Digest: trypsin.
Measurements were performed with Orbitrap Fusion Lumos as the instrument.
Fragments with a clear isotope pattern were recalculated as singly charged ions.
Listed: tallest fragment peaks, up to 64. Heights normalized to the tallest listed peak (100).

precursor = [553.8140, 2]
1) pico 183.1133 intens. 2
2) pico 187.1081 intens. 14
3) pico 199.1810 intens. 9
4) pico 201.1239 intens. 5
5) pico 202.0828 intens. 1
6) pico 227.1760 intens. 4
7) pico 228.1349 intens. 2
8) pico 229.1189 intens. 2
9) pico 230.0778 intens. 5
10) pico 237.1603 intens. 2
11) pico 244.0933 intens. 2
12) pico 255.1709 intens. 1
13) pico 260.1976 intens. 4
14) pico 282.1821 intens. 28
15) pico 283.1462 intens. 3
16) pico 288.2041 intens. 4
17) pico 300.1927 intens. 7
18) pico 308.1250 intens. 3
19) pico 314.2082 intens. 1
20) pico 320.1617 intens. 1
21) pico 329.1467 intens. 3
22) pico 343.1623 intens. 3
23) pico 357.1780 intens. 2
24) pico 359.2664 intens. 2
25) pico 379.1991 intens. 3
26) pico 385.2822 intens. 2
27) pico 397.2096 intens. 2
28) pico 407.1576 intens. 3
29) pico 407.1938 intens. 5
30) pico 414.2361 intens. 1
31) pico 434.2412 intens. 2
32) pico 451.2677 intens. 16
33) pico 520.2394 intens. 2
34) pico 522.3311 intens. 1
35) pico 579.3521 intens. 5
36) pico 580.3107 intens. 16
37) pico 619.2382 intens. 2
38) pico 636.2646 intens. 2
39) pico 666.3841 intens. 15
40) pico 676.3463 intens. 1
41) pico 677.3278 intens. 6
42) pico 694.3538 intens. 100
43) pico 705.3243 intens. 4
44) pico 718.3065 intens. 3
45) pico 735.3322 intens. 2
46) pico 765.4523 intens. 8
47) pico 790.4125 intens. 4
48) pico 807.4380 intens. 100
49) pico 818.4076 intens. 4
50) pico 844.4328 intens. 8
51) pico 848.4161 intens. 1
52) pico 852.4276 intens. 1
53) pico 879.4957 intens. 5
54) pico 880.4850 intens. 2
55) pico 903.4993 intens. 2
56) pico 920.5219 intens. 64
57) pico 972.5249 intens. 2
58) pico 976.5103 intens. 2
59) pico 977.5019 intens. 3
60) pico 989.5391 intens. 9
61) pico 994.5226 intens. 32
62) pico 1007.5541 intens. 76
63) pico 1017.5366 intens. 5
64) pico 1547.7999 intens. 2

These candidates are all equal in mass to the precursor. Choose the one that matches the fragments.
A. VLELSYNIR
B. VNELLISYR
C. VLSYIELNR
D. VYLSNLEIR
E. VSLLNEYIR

E

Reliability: 99%
Assignments:
183.11	internal SL-18
187.11	b2
199.18	internal LL-28
201.12	internal SL
227.18	internal LL
228.13	internal LN
244.09	internal NE
282.18	b3-18
288.20	y2
300.19	b3
314.21	internal SLL
357.18	internal LNE
407.16	internal NEY
434.24	y3-17
451.27	y3
520.24	internal LNEY
580.31	y4
676.35	y5-18
677.33	y5-17
694.35	y5
790.41	y6-17
807.44	y6
903.50	y7-17
920.52	y7
989.54	y8-18
1007.55	y8